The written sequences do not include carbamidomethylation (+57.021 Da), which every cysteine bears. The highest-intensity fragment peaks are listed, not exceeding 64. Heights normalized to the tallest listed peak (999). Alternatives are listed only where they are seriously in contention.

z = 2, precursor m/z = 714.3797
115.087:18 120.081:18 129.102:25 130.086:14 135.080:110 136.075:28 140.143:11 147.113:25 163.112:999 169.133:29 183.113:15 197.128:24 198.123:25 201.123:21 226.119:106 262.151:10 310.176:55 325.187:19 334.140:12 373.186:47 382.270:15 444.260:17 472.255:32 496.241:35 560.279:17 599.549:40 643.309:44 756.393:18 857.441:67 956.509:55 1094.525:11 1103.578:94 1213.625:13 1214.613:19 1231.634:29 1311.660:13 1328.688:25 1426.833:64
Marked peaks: 147.113 is y1+ +K, 310.176 is y2+ +Y, 496.241 is y4+ +GE, 643.309 is y5+ +F, 756.393 is y6+ +L, 857.441 is y7+ +T, 956.509 is y8+ +V, 1103.578 is y9+ +F, 1231.634 is y10+ +Q, 1328.688 is y11+ +P, 197.128 is b2+ +VP, 325.187 is b3+ +Q, 472.255 is b4+ +F, 129.102 is y1-H2O+, 130.086 is y1-NH3+, 1213.625 is y10-H2O+, 1214.613 is y10-NH3+, 1311.660 is y11-NH3+, 169.133 is a2+, 444.260 is a4+, 334.140 is int(FGE), 373.186 is int(PQF), 120.081 is Imm-F, 136.075 is Imm-Y
Top hit: VPQFVTLFGEYK
Conf.: 0.99
Mods: none; Calculated mass: 1426.7497 Da; Matched intensity: 34%; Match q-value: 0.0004; Protein match: Phycobiliprotein ApcE (apcE, P28035); Location: 433-444; Species: Synechococcus sp.; Measured neutral mass: 1426.745 Da; Order taken from the database: G9-E10

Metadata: Origin (species): Synechococcus elongatus PCC 7942 = FACHB-805. Conditions of this sample: strain: PCC 7942; material: cells; genotype: sucrose export strain (CscB-SPS); extract: streptavidin-enriched biotinylated proteins; comparison: CikB-APEX2 bait versus parent strain without fusion. Proteolysis: trypsin. Mass spectrometer used: Q Exactive. Processing: isotope clusters collapsed and converted to charge 1; other peaks left as measured.